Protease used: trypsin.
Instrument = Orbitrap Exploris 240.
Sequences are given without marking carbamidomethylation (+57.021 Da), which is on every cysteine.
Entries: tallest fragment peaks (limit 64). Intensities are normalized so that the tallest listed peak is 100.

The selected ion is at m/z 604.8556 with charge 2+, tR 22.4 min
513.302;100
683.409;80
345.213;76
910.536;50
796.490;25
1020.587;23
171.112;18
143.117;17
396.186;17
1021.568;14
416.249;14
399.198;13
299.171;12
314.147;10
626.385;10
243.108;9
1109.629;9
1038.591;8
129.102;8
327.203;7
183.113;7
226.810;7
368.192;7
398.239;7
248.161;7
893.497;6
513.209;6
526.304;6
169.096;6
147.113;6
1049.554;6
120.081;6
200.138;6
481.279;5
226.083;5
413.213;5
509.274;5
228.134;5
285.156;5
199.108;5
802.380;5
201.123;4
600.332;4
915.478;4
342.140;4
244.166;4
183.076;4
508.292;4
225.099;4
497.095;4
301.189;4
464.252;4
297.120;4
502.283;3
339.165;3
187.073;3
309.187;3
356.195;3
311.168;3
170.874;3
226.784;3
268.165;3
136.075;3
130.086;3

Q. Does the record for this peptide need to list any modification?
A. No modifications to list.

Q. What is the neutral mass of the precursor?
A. 1207.697 Da, obtained as 2 × (m/z − 1.00728).

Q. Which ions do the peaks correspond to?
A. y1-H2O 129.102; y1-NH3 130.086; a2 143.117; y1 147.113; internal PA 169.096; b2 171.112; internal PT 199.108; internal NL-CO 200.138; internal NL 228.134; internal QN 243.108; y2 248.161; internal GLP 268.165; internal NLG 285.156; b3 299.171; internal AQN 314.147; y3-H2O 327.203; y3 345.213; internal QNL 356.195; b4-NH3 396.186; y4-H2O 398.239; b4 413.213; y4 416.249; b5-H2O 508.292; b5-NH3 509.274; y5 513.302; b5 526.304; y6 626.385; y7 683.409; y8 796.490; y9 910.536; y10-H2O 1020.587; y10-NH3 1021.568; y10 1038.591; y11 1109.629

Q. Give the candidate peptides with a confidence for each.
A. VAQNLGLPAPTK
Conf.: almost certain, 99%
Close rivals: none found

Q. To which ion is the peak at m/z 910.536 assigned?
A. The ion y9 gives the peak at m/z 910.536; it corresponds to the last 9 residues (NLGLPAPTK), charge 1+.

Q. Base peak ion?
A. The peak at m/z 513.302 belongs to y5, i.e. the last 5 residues (PAPTK), charge 1+.